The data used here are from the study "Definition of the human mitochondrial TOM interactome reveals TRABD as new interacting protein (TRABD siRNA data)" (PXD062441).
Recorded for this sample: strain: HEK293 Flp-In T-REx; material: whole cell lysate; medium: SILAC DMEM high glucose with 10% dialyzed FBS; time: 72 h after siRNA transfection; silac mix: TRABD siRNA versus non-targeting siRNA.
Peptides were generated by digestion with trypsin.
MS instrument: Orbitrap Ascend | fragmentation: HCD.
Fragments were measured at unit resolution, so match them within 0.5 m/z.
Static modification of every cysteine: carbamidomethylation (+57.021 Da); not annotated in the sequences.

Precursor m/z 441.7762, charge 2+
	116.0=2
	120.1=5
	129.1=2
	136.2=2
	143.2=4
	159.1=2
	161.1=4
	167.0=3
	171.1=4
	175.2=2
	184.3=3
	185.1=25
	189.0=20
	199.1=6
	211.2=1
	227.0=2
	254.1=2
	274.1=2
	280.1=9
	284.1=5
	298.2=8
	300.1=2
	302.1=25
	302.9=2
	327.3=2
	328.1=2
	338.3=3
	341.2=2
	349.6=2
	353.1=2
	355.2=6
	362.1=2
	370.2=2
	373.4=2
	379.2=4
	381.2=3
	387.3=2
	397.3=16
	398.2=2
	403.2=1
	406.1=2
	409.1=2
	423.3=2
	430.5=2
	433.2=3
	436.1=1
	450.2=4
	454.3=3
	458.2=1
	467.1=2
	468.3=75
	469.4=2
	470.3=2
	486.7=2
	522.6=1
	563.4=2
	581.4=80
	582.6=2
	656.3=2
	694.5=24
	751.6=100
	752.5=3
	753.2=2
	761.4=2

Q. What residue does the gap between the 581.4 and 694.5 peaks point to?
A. It works out to 113.1, which fits leucine or isoleucine (L/I) (residue mass 113.1).

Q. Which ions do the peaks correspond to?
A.
| m/z | ion |
|---|---|
| 161.1 | a2 |
| 167.0 | y1-H2O |
| 171.1 | b2-H2O |
| 185.1 | y1 |
| 189.0 | b2 |
| 280.1 | y2-H2O |
| 284.1 | b3-H2O |
| 298.2 | y2 |
| 302.1 | b3 |
| 379.2 | y3-H2O |
| 387.3 | a4 |
| 397.3 | y3 |
| 398.2 | y3 iso1 |
| 468.3 | y4 |
| 469.4 | y4 iso1 |
| 563.4 | y5-H2O |
| 581.4 | y5 |
| 582.6 | y5 iso1 |
| 694.5 | y6 |
| 751.6 | y7 |
| 752.5 | y7 iso1 |

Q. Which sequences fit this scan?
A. MGLLAVLR(+10) 0.99

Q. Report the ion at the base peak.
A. The ion at m/z 751.6 is y7, corresponding to the last 7 residues (GLLAVLR), charge 1+.

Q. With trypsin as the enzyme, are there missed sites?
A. Zero missed sites.

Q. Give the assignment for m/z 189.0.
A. Assignment for m/z 189.0: b2, i.e. the first 2 residues (MG), charge 1+.

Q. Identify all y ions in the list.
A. y1, y2, y3, y4, y5, y6 and y7.